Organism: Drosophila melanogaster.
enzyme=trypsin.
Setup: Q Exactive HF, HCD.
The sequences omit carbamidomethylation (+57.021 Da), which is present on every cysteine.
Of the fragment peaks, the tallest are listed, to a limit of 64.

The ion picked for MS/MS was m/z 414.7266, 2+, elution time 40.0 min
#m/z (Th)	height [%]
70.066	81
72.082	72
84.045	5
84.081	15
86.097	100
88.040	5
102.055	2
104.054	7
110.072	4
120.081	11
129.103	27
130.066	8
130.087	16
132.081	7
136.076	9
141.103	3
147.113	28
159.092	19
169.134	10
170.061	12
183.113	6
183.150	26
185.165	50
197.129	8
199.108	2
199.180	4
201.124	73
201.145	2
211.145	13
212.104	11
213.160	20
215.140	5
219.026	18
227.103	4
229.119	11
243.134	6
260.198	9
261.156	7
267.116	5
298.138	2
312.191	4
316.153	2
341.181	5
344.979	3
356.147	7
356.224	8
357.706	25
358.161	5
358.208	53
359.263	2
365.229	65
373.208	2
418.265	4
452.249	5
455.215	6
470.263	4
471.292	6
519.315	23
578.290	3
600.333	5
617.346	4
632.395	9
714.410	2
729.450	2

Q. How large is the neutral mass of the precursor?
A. Neutral mass = 2 × (m/z − 1.00728) = 827.439 Da.

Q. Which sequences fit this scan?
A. DLEIPNK - near certain, 99%

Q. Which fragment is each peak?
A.
ion	m/z
y1	147.11
y2	261.16
y3	358.21
y4	471.29
y5	600.33
b2	229.12
b3	358.16
y1-18	129.10
y1-17	130.09
y3-17	341.18
a1	88.04
a2	201.12
internal-IP-28	183.15
internal-IP	211.15
internal-PN	212.10
internal-LE-28	215.14
internal-LE	243.13
imm P	70.07
imm E-18	84.05
imm K-17	84.08
imm L/I	86.10
imm E	102.06
Likely co-fragmented peptide: VPLTSALK (2+), giving b2 197.13, y2 260.20, y4 418.27, y5 519.32, y6 632.40, y7 729.45